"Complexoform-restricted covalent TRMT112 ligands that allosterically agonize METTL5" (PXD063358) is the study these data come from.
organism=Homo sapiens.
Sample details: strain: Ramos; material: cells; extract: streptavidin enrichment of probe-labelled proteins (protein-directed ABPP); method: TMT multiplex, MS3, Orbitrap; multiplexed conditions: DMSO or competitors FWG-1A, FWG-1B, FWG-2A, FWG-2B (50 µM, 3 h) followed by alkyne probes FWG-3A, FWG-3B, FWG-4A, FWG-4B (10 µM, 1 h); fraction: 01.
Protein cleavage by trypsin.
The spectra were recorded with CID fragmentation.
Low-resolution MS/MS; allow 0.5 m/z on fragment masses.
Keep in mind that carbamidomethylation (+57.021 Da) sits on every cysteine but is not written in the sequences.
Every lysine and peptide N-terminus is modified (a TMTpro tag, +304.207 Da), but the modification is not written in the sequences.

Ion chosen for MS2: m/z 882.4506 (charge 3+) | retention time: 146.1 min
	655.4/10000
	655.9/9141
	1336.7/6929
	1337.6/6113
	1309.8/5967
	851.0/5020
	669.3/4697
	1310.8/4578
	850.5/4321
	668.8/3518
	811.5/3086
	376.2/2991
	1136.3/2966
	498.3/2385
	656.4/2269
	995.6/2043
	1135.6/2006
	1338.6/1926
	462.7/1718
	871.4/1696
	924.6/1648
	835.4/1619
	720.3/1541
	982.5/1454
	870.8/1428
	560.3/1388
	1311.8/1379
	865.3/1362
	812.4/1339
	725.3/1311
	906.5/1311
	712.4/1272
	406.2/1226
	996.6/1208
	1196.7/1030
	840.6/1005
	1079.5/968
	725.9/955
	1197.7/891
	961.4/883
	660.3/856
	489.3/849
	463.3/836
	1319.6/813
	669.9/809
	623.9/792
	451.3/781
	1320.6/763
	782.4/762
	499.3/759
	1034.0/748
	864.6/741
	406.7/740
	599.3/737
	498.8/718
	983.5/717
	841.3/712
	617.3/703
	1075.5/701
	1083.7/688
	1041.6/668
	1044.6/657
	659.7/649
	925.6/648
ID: FM[Oxidation]LVLASNLPEQFDCAINSR - confident
Precursor mass error: -0.5 ppm
Matched intensity: 48%
Backbone bonds with an ion: 14 of 19
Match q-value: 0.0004
Protein: ATPase family AAA domain-containing protein 3B (ATAD3B, Q5T9A4)
Position in protein: 447-466
Stretches of unproven order: F1-M2, P10-Q12, N18-R20
Peak identities:
y3	376.2
b4^2+	406.2
y4	489.3
y5	560.3
b2	599.3
y11^2+	669.3
b3	712.4
y6	720.3
y12^2+	725.3
y13^2+	782.4
b4	811.5
b4 isotope	812.4
y7	835.4
b5	924.6
b5 isotope	925.6
y8	982.5
y8 isotope	983.5
b6	995.6
b6 isotope	996.6
b16^2+	1079.5
b17^2+	1135.6
b8	1196.7
b8 isotope	1197.7
b9	1309.8
b9 isotope	1310.8
y11-NH3	1319.6
y11-NH3 isotope	1320.6
y11	1336.7
y11 isotope	1337.6